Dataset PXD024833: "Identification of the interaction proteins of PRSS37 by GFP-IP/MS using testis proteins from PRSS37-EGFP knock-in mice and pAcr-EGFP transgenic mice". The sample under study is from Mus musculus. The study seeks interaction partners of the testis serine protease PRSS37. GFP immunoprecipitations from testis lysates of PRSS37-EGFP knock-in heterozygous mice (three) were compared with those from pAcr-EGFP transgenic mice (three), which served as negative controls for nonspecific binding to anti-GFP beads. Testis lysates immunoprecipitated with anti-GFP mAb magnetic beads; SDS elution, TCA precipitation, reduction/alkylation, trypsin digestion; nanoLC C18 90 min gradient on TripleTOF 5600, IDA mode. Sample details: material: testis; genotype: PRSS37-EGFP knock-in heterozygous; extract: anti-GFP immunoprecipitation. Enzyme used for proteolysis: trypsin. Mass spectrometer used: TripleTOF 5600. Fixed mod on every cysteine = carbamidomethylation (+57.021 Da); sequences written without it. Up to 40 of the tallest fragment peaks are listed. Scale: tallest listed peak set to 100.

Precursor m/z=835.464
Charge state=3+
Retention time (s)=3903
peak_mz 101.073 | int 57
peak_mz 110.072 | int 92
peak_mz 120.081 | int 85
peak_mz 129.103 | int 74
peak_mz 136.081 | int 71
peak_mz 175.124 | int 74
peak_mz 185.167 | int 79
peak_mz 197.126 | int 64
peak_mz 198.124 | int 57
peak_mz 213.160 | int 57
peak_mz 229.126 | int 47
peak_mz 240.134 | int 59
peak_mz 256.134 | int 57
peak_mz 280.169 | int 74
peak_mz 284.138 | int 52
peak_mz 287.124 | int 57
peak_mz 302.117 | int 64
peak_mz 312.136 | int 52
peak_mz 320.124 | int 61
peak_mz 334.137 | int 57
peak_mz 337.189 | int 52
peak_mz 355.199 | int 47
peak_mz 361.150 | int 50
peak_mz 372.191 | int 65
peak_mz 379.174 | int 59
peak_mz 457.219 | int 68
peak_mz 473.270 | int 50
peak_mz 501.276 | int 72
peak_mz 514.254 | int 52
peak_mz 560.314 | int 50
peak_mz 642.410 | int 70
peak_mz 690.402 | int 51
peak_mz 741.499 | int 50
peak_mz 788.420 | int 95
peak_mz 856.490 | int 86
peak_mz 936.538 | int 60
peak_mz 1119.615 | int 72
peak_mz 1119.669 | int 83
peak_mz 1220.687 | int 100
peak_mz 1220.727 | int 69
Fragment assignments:
y7+	741.50
y11+	1119.67
y12+ +T	1220.69
b2+ +LV	213.16
y2-NH3+	229.13
a2+	185.17
Imm-F	120.08
Peptide: LVAM(ox)TIVGEPEKTSGSFVALVLAR (tentative)